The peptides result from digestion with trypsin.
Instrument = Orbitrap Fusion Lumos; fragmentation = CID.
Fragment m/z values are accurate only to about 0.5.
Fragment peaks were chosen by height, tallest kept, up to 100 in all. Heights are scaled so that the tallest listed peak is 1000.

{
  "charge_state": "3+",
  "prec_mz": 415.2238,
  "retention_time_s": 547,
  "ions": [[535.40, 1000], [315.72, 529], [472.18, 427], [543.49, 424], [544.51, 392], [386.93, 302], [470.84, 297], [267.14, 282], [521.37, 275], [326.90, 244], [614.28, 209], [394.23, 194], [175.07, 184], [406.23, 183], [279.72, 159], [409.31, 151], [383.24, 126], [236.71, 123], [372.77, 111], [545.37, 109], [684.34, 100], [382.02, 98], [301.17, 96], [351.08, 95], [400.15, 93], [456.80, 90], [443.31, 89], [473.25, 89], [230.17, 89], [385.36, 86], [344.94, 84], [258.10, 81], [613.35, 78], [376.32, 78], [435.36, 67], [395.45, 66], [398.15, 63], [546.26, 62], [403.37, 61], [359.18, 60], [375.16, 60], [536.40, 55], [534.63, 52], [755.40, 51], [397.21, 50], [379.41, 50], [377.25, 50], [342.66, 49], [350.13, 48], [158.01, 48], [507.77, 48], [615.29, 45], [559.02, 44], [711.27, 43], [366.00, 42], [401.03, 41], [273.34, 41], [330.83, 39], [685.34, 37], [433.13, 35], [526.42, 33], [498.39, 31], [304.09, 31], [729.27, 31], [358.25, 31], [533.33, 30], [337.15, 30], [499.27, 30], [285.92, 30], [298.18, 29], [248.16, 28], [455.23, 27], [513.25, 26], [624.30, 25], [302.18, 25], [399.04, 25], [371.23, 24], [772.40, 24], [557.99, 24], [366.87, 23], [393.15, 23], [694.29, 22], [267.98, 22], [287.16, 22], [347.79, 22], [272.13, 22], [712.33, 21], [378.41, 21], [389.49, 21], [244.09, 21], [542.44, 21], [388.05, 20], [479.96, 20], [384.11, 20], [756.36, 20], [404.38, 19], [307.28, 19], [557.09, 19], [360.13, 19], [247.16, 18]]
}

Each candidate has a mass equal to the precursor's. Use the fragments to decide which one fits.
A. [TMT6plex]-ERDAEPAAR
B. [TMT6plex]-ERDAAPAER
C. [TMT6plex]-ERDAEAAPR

Select B ([TMT6plex]-ERDAAPAER).

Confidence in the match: 99%
Peak labels: 175.07 y(1), 236.71 y(4)++, 258.10 b(2)++, 304.09 y(2), 315.72 b(3)++, 351.08 b(4)++, 359.18 b(1), 360.13 b(1) isotope, 375.16 y(3), 386.93 b(5)++, 409.31 parent-H2O+++, 443.31 y(8)++, 470.84 b(7)++, 472.18 y(4), 473.25 y(4) isotope, 535.40 b(8)++, 543.49 y(5), 614.28 y(6), 615.29 y(6) isotope, 729.27 y(7), 772.40 b(5)